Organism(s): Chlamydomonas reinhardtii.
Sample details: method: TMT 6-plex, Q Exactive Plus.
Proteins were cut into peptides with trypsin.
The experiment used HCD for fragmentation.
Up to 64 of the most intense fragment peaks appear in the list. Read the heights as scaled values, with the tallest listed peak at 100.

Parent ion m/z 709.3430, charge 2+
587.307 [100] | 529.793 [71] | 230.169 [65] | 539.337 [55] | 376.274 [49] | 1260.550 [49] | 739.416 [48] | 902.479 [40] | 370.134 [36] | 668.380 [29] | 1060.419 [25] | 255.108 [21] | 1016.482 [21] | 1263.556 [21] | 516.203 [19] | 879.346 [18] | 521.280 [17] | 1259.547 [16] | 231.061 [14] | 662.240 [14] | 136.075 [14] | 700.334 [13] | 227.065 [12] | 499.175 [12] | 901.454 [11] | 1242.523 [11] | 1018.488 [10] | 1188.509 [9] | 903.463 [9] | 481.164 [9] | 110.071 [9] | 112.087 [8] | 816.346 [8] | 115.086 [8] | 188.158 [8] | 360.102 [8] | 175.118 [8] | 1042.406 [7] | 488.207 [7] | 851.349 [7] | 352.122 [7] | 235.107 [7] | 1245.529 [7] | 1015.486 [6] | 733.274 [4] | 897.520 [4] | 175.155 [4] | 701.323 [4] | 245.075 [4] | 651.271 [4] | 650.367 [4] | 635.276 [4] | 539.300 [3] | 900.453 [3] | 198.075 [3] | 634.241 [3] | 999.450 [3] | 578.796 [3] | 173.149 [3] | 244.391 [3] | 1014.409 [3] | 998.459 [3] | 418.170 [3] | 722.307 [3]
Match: [Acetyl]-SDDRYAEYK[TMT6plex], 99%
Modifications: acetylation on the N-terminus and a TMT 6/10/11-plex tag on K9
Formula: C59[13C]4H93N14[15N]O22
Calculated mass: 1416.6724 Da
Mass error: -0.7 ppm
Backbone bonds with an ion: 7 of 8
Protein: EF-hand domain-containing protein (CHLRE_03g150300v5, A8J2Q0)
Residues: 2-10
Precursor neutral mass: 1416.671 Da
Order taken from the database: S1-D2
Ion assignments: immonium R-NH3 = 112.09, immonium Y = 136.08, b2-H2O = 227.07, cleaved tag = 230.17, int. DD = 231.06, int. YA = 235.11, b2 = 245.08, b3 = 360.10, y1 = 376.27, a4 = 488.21, b4-NH3 = 499.18, b4 = 516.20, y6-NH3 2+ = 521.28, y6 2+ = 529.79, y2 = 539.34, y7-NH3 2+ = 578.80, y7 2+ = 587.31, y3-H2O = 650.37, b5-NH3 = 662.24, y3 = 668.38, precursor-H2O 2+ = 700.33, b6-NH3 = 733.27, y4 = 739.42, a7 = 851.35, b7 = 879.35, y5 = 902.48, a8 = 1014.41, b8 = 1042.41